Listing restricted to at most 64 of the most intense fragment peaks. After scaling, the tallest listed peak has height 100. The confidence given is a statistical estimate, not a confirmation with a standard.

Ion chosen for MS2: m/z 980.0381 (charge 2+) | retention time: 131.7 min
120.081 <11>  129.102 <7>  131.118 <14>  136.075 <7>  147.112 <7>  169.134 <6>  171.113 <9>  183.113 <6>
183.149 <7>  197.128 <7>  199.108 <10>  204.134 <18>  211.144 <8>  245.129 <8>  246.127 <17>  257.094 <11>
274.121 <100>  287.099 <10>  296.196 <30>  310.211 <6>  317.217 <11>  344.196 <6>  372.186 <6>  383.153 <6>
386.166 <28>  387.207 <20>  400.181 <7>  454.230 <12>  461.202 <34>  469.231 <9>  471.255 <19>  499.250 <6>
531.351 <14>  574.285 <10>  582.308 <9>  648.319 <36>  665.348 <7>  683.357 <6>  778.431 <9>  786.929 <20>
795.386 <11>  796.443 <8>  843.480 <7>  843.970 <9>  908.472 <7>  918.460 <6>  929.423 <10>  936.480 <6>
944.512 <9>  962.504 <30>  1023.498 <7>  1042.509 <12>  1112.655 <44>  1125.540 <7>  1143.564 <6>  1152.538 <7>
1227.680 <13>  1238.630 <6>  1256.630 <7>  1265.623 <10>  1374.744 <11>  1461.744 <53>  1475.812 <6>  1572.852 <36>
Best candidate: IC(cam)LPTFDPEELITLIGK
ID confidence: very likely
Chemical formula: C90H147N19O27S
Monoisotopic mass: 1958.0435 Da
Explained intensity: 44%
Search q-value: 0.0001
Residues the ladder does not order: I1-C2, P8-I12, T13-L14
Ion assignments:
- 120.081: imm F
- 129.102: y1-H2O
- 147.112: y1
- 204.134: y2
- 246.127: a2
- 274.121: b2
- 317.217: y3
- 387.207: b3
- 461.202: int PTFD
- 469.231: int PEEL
- 531.351: y5
- 582.308: int PEELI
- 683.357: int PEELIT
- 786.929: y14^2+
- 843.480: y15^2+
- 1112.655: y10
- 1227.680: y11
- 1374.744: y12
- 1475.812: y13
- 1572.852: y14

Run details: Protease for the digest: trypsin. Fragmentation | HCD.